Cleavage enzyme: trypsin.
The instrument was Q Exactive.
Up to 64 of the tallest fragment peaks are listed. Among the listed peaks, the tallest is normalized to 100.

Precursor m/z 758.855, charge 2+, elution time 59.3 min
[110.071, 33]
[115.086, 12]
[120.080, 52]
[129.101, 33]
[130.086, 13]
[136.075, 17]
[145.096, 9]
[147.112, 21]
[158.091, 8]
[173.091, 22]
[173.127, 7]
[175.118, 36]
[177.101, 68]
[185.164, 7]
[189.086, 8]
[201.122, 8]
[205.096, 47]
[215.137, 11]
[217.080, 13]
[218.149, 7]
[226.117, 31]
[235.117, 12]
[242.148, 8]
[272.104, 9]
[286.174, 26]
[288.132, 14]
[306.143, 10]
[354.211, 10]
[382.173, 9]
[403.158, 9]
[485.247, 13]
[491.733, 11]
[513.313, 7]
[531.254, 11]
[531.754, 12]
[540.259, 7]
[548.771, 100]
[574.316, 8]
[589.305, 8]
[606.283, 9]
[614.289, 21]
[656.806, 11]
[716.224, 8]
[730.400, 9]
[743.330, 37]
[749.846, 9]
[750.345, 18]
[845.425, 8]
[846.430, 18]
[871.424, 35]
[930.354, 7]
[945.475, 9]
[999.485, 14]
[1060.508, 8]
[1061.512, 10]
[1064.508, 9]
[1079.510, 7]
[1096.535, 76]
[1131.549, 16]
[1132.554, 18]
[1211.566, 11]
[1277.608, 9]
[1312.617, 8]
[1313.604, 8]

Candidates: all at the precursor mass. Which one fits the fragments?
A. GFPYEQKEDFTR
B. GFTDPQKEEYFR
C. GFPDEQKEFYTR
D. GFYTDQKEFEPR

GFTDPQKEEYFR, listed as B. Ion matches (b and y): 4 for A, 14 for B, 4 for C and 4 for D.

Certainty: 99%
Interpreted peaks: 120.08 imm F, 136.08 imm Y, 158.09 y1-NH3+, 175.12 y1+, 177.10 a2+, 189.09 TD-CO internal, 205.10 b2+, 217.08 TD internal, 226.12 PQ internal, 288.13 b3-H2O+, 306.14 b3+, 354.21 PQK internal, 403.16 b4-H2O+, 485.25 y3+, 491.73 y7-NH3++, 540.26 y8-NH3++, 548.77 y8++, 606.28 y9++, 614.29 y4+, 656.81 y10++, 743.33 y5+, 749.85 parent-H2O++, 750.35 parent-NH3++, 871.42 y6+, 999.49 y7+, 1079.51 y8-NH3+, 1096.54 y8+, 1211.57 y9+, 1312.62 y10+